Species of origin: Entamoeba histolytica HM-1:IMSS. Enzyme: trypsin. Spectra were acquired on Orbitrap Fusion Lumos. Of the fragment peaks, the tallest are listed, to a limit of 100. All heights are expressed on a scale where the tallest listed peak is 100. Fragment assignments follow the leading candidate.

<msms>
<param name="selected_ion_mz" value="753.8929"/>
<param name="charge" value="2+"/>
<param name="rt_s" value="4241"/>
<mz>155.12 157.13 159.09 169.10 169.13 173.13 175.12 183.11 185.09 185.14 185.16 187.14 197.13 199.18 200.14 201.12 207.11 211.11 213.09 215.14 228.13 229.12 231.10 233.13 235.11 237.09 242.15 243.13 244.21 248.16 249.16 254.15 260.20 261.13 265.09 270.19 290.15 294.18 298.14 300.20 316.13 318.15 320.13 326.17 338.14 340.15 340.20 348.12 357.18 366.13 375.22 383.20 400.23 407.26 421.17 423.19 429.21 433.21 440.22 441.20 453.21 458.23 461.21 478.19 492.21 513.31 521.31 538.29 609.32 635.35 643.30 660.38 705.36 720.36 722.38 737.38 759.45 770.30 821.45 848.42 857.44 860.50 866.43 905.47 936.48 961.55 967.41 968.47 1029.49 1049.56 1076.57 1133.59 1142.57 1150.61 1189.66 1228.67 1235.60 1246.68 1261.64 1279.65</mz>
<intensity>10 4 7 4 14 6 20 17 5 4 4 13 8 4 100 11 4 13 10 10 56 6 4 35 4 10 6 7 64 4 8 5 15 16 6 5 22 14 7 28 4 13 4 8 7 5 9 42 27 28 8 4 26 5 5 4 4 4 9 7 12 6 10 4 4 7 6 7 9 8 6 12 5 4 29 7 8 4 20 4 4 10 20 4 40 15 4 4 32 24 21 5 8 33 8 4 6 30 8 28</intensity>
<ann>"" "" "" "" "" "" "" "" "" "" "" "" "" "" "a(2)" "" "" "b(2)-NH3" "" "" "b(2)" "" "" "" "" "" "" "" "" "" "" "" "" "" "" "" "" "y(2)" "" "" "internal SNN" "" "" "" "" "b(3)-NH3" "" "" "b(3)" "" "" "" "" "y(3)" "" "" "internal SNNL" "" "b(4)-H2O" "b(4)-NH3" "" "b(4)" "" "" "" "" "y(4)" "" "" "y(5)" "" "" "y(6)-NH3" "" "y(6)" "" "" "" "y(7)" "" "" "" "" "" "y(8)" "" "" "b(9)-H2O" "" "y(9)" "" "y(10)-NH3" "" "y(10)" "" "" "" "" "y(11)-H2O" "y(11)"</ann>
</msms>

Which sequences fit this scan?
NLETLDVSNNLFK
Estimated probability: 99%

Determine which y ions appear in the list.
y2, y3, y4, y5, y6, y7, y8, y9, y10 and y11.